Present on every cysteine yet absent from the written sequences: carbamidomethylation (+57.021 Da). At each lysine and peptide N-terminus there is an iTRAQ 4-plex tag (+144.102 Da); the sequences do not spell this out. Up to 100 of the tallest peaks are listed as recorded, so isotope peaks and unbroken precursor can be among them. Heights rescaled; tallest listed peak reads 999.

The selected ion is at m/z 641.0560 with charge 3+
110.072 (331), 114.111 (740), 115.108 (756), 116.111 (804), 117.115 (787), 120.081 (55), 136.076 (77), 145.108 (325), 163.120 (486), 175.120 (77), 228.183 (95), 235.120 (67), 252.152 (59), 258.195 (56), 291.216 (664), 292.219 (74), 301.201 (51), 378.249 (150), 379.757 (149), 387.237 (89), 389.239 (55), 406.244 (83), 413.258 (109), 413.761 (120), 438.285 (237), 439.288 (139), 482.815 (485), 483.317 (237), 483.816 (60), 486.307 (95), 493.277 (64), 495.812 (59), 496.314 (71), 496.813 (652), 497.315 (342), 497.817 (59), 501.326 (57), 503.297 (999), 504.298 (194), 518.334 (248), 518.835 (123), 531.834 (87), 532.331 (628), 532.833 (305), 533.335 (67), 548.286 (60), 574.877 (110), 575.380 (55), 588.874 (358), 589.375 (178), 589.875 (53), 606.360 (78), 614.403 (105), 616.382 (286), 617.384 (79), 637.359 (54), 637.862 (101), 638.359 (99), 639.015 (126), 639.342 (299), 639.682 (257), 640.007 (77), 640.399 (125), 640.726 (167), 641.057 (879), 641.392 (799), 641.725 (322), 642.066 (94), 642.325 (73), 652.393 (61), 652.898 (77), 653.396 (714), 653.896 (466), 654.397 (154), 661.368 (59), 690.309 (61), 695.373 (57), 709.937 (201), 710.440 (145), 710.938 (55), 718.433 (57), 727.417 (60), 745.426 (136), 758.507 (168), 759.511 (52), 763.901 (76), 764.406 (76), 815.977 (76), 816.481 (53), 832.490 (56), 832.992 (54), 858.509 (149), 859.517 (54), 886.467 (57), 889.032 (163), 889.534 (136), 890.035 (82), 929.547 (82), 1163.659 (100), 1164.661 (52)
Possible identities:
* LEVKPHALELPDK (confidence 0.99)
Modifications: only the fixed ones; Molecular formula: C80[13C]9H149N20[15N]3O23; Bond coverage: 11 of 12; Organism: Homo sapiens; Measured neutral mass: 1920.146 Da; Residues whose order the peaks leave open: P5-H6
Peak labels:
y3	503.30
precursor+++	641.06
tag reporter	116.11
precursor+++ isotope	641.39
tag reporter	117.12
tag reporter	115.11
tag reporter	114.11
b9++	653.40
y1	291.22
b6++	496.81
b7++	532.33
b9++ isotope	653.90
b8++	588.87
b6++ isotope	497.32
imm H	110.07
intact tag	145.11
precursor+++ 2nd isotope	641.73
b7++ isotope	532.83
y4	616.38
b10++	709.94
y3 isotope	504.30
b8++ isotope	589.38
b4	758.51
b9++ 2nd isotope	654.40
b4++	379.76
y6	858.51
b10++ isotope	710.44
y5	745.43
y9	1163.66
b3	486.31
precursor+++ 3rd isotope	642.07
b2	387.24
y2	406.24
y7	929.55
y4 isotope	617.38
b12++	815.98
y1 isotope	292.22
int. PH	235.12
b7++ 2nd isotope	533.34
y5-H2O	727.42
int. PHALE	548.29
int. PHALEL	661.37
b6++ 2nd isotope	497.82
y3++	252.15
y10++	718.43
y12++	832.49
b1	258.20
b10++ 2nd isotope	710.94
y12++ isotope	832.99
y6 isotope	859.52
b12++ isotope	816.48
b8++ 2nd isotope	589.88
b4 isotope	759.51
y9 isotope	1164.66

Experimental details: Sample from Homo sapiens. Sample conditions: strain: HCT116; material: cells; health: colorectal cancer; itraq mix: metastatic clone (116, 117) vs non-metastatic parent clone (114, 115). Proteins were cut into peptides with trypsin. Instrument of acquisition: LTQ Orbitrap Velos.